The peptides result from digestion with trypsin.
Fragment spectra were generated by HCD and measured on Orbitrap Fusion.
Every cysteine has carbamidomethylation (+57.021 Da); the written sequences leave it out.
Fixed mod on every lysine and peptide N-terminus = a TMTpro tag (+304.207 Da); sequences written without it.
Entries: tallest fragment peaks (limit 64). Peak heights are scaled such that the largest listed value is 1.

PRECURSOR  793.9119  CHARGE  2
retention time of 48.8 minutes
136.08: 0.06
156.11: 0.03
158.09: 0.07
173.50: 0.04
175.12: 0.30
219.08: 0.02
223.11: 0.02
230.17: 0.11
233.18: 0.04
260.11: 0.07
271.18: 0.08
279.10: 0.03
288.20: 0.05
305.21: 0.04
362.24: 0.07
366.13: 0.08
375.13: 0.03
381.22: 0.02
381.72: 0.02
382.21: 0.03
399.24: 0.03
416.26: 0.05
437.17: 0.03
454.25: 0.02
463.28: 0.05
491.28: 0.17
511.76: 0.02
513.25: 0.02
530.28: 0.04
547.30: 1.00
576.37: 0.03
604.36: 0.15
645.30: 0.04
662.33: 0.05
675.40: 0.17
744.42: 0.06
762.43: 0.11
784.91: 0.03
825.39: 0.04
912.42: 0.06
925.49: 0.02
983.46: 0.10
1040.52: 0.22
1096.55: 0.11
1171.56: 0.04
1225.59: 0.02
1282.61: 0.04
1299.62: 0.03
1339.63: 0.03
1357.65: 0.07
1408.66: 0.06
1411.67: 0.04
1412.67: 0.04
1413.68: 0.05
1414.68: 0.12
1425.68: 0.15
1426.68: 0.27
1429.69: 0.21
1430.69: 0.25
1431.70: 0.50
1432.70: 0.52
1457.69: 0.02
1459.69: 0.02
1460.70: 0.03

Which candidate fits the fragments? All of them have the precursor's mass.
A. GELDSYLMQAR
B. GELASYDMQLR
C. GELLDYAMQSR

(B)
Number of matched b and y ions: 7 for A, 19 for B and 7 for C.

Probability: 99%
Peak annotations:
y4: 547.30
y1: 175.12
b7: 1040.52
b4: 675.40
b2: 491.28
b3: 604.36
y9: 1096.55
b5: 762.43
y8: 983.46
SYD internal: 366.13
y2-NH3: 271.18
y1-NH3: 158.09
b1: 362.24
MQ internal: 260.11
y7: 912.42
immonium Y: 136.08
b5-H2O: 744.42
y3: 416.26
a2: 463.28
y2: 288.20
y5: 662.33
y5-NH3: 645.30
tag ion: 305.21
b8: 1171.56
y4-NH3: 530.28
y6: 825.39
a3: 576.37
YD internal: 279.10
ASYD internal: 437.17
DMQ internal: 375.13
y3-NH3: 399.24
p-H2O²⁺: 784.91
b9: 1299.62
y10: 1225.59
b6: 925.49